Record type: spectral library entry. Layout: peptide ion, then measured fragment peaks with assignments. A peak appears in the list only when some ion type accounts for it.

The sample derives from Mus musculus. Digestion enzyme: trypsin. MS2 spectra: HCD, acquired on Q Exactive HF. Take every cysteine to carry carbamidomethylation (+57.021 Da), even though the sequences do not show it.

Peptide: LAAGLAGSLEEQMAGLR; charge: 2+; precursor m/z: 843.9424
157.133[198] a2;
175.118[307] y1;
185.128[294] b2;
200.102[148] internal AAG;
201.123[157] internal SL;
215.138[237] internal LE-CO;
242.148[260] internal AGL;
243.132[118] internal LE;
285.190[180] a4;
299.170[120] internal GLAG;
313.186[399] b4;
345.224[111] y3;
675.357[137] y6;
804.403[191] y7;
933.442[320] y8;
1046.524[189] y9;
1133.560[344] y10;
1190.579[999] y11;
1261.617[802] y12;
1431.724[112] y14
Chance of being right: 99%